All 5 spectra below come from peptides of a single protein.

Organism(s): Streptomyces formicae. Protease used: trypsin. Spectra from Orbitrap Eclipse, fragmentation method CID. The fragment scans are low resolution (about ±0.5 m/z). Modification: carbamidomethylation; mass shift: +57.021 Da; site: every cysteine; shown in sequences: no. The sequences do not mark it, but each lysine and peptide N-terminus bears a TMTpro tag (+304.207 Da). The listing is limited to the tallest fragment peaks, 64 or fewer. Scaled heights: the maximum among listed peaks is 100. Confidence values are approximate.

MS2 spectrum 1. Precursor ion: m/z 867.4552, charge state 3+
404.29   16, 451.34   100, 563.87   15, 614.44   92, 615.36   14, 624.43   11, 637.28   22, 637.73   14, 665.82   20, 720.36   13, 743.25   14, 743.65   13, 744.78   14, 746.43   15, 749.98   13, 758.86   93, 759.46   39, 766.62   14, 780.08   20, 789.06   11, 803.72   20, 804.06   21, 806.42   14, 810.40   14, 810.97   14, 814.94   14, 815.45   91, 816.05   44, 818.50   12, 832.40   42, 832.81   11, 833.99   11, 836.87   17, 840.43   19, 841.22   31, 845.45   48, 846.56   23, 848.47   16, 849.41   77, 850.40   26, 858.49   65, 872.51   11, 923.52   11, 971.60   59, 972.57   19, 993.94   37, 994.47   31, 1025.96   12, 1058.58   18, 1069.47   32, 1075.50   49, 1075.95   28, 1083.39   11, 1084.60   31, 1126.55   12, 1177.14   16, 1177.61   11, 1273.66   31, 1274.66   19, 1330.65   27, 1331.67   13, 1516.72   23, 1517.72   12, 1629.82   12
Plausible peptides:
- VSTADAGYGFGWLLDEYK [0.99]
Labelled peaks: 404.29 b1, 451.34 y1, 563.87 b9(2+), 614.44 y2, 615.36 y2 isotope, 637.28 b10(2+), 665.82 b11(2+), 749.98 b12-H2O(2+), 758.86 b12(2+), 766.62 y10(2+), 806.42 b13-H2O(2+), 815.45 b13(2+), 840.43 y4-H2O, 849.41 b6, 850.40 b6 isotope, 858.49 y4, 971.60 y5, 972.57 y5 isotope, 993.94 b16(2+), 1069.47 b8, 1075.50 b17(2+), 1084.60 y6, 1126.55 b9, 1273.66 b10, 1274.66 b10 isotope, 1330.65 b11, 1331.67 b11 isotope, 1516.72 b12, 1517.72 b12 isotope, 1629.82 b13

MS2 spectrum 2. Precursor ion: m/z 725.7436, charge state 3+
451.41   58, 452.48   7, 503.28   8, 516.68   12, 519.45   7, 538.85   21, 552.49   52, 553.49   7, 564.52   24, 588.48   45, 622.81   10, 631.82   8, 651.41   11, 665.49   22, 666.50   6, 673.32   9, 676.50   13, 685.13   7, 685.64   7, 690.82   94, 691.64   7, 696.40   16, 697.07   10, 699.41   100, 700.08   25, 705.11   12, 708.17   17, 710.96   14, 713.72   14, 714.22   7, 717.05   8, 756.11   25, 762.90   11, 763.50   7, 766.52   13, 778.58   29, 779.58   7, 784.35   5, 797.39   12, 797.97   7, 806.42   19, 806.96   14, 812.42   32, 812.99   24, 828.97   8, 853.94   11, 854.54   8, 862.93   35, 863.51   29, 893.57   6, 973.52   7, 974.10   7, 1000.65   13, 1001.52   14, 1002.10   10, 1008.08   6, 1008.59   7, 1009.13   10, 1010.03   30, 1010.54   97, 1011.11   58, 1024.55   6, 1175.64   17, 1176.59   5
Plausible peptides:
- VDREVESYDLTLK [0.99]
Labelled peaks: 451.41 y1, 519.45 b2, 564.52 y2, 665.49 y3, 666.50 y3 isotope, 699.41 b9(2+), 756.11 b10(2+), 778.58 y4, 779.58 y4 isotope, 806.42 b11(2+), 828.97 y11(2+), 862.93 b12(2+), 893.57 y5

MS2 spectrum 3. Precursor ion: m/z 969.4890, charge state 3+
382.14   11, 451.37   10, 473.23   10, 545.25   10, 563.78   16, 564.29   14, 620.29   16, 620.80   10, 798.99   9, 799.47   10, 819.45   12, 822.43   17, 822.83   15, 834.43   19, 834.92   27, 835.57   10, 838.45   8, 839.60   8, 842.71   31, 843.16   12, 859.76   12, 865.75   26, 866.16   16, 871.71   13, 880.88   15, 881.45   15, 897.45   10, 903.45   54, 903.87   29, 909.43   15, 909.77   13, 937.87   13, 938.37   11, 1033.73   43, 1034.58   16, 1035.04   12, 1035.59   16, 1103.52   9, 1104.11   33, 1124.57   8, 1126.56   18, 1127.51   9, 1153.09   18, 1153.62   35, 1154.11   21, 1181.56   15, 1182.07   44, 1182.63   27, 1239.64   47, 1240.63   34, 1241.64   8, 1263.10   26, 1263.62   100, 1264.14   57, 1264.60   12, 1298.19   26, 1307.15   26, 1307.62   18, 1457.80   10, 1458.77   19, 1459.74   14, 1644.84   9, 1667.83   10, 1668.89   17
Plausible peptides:
- TGNEISGYLPLFADGQTHVGYSLY [0.99]
Labelled peaks: 382.14 y3, 545.25 y4, 620.29 y11(2+) or b9(2+), 798.99 b12(2+), 819.45 b5, 834.43 y15(2+) or b13(2+), 838.45 y7, 1035.04 b17(2+), 1103.52 b18(2+), 1124.57 y10, 1126.56 b8, 1127.51 b8 isotope, 1153.09 b19(2+), 1182.07 b20(2+), 1239.64 y11 or b9, 1263.62 b21(2+), 1307.15 b22(2+), 1457.80 y13, 1667.83 y15 or b13

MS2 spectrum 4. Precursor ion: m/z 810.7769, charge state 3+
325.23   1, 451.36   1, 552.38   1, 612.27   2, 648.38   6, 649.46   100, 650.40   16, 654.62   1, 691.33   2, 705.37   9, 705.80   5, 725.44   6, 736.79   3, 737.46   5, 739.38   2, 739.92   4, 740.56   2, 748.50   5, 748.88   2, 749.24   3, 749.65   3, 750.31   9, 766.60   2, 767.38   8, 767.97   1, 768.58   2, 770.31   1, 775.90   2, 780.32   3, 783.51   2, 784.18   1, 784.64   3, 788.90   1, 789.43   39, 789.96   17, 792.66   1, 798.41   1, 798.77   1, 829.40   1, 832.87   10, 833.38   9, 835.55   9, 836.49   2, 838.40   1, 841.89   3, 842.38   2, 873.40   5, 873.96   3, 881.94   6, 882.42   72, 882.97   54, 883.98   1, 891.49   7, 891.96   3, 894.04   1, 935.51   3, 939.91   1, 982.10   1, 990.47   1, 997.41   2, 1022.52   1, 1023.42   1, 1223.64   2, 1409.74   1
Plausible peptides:
- YGELPASSGGWSVSVPTK [0.99]
Labelled peaks: 612.27 b10(2+), 649.46 y3, 650.40 y3 isotope, 705.37 b11(2+) or y11(2+), 767.38 b4, 789.43 b13-H2O(2+), 832.87 y14(2+) or b14-H2O(2+), 835.55 y5, 836.49 y5 isotope, 841.89 b14(2+), 882.42 b15-H2O(2+), 891.49 b15(2+), 935.51 b6

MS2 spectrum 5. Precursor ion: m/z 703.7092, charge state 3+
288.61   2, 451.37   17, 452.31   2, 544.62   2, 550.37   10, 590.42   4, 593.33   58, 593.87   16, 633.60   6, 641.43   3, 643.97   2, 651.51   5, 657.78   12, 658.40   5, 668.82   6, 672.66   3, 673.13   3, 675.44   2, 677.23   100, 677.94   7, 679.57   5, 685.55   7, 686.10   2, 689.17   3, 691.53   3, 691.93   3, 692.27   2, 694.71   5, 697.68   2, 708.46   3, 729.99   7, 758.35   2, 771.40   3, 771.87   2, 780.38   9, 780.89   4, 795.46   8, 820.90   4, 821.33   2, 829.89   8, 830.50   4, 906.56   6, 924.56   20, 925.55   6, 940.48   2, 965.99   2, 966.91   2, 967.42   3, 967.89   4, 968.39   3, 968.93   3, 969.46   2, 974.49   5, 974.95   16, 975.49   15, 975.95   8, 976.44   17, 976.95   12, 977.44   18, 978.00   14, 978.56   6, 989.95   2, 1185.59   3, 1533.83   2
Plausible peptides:
- RDFSPYDESGTVK [0.99]
Labelled peaks: 451.37 y1, 452.31 y1 isotope, 550.37 y2, 593.33 b7(2+), 651.51 y3, 657.78 b8(2+), 691.53 y4-NH3, 708.46 y4, 729.99 b10(2+), 771.40 b11-H2O(2+), 780.38 b11(2+), 795.46 y5, 829.89 b12(2+), 906.56 y6-H2O, 924.56 y6, 925.55 y6 isotope, 1185.59 b7, 1533.83 y11

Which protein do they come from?
Peptidase S8/S53 domain-containing protein (KY5_5080, A0A291QEW0).

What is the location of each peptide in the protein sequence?
VDREVESYDLTLK (615-627), RDFSPYDESGTVK (653-665), VSTADAGYGFGWLLDEYK (736-753), YGELPASSGGWSVSVPTK (830-847), TGNEISGYLPLFADGQTHVGYSLY (922-945).

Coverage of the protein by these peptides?
Covered residues: 86/1115 (8%).